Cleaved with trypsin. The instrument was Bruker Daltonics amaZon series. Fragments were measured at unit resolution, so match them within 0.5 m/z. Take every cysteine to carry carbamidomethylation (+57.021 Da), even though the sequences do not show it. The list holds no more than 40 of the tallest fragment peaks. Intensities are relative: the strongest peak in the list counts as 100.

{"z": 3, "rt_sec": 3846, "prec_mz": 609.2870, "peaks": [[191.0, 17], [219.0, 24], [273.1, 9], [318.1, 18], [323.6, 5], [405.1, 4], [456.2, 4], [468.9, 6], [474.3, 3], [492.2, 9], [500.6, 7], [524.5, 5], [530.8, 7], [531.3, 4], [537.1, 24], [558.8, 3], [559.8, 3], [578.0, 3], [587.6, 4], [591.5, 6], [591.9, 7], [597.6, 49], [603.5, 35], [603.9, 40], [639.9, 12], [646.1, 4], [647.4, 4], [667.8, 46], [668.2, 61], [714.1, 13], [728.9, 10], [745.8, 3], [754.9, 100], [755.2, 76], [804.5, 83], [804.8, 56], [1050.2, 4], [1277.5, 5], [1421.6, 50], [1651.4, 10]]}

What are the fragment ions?
646.1 (y5) | 323.6 (y5²⁺) | 500.6 (y8²⁺) | 668.2 (y11²⁺) | 1421.6 (y12) | 754.9 (y13²⁺) | 804.5 (y14²⁺) | 219.0 (b2) | 318.1 (b3) | 405.1 (b4) | 492.2 (b5) | 1651.4 (b15) | 745.8 (y13-H2O²⁺) | 474.3 (b5-H2O) | 191.0 (a2) | 603.5 (prec-H2O³⁺)

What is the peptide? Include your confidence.
  AFVSSGYNPEKPMENR (confident)

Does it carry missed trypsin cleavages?
There are none.

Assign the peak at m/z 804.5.
The m/z 804.5 peak is y14²⁺, meaning the last 14 residues (VSSGYNPEKPMENR), charge 2+.